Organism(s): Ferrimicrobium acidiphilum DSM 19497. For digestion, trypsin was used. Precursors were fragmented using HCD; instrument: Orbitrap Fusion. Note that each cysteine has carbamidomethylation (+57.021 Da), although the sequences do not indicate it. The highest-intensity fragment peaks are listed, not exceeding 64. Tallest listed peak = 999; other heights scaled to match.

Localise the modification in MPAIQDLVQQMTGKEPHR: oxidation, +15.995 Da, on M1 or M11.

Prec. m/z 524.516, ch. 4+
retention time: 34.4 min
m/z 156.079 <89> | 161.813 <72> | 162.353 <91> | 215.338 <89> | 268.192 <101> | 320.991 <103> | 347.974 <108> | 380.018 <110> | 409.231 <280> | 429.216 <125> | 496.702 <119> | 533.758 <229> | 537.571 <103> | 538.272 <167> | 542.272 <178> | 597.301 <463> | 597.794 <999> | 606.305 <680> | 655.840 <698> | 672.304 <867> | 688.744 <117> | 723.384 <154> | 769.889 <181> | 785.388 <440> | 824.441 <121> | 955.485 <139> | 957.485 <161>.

The answer is M1, corresponding to M[+15.9949]PAIQDLVQQMTGKEPHR. What is seen for y10++ at 606.305, y11++ at 655.840 and b6 at 672.304 fits M1 and does not fit M11.

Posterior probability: 0.99
Identified fragments: 409.231 y3 | 429.216 b4 | 533.758 y9-NH3++ | 538.272 y4 | 542.272 y9++ | 597.301 y10-H2O++ | 597.794 y10-NH3++ | 606.305 y10++ | 655.840 y11++ | 672.304 b6 | 723.384 y6 | 769.889 y13++ | 785.388 b7 | 824.441 y7 | 955.485 y8